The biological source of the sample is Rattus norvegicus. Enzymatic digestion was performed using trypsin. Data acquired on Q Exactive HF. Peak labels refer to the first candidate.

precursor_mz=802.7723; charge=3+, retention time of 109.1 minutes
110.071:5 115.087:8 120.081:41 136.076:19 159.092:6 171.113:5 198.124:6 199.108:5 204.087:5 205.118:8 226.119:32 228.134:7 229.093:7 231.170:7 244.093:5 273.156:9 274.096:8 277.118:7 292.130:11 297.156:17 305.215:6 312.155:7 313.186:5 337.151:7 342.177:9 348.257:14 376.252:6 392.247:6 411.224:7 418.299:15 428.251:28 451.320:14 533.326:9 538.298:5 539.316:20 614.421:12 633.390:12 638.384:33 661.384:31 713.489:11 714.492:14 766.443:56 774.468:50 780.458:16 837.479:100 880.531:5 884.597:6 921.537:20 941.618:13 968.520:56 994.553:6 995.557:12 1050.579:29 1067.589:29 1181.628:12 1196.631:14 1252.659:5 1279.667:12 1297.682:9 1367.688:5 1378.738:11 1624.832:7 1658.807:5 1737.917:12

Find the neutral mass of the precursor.
2405.295 Da = 3 × (m/z − 1.00728).

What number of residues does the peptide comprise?
It has 19 residues.

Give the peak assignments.
428.251 (y4) | 376.252 (b1 +(+304.21)-A) | 539.316 (b2 +Y) | 638.384 (b3 +V) | 766.443 (b4 +Q) | 837.479 (b5 +A) | 968.520 (b6 +M) | 1067.589 (b7 +V) | 1196.631 (b8 +E) | 1297.682 (b9 +T) | 1624.832 (b12 +VNN) | 1737.917 (b13 +L) | 313.186 (y3-H2O) | 411.224 (y4-NH3) | 1279.667 (b9-H2O) | 1378.738 (b10-H2O) | 348.257 (a1) | 198.124 (internal QP-CO) | 226.119 (internal QP) | 228.134 (internal VQ) | 229.093 (internal NN) | 297.156 (internal PQA) | 342.177 (internal NNL) | 136.076 (immonium Y) | 305.215 (whole tag)

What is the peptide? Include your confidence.
(+304.21)-AYVQAMVETVNNLLQPQAL (prob. 0.99)

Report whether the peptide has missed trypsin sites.
None were missed.

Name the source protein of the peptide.
Adhesion G protein-coupled receptor L3 (Adgrl3, Q9Z173), residues 700 to 718; it is shared, with other genes numbering 1.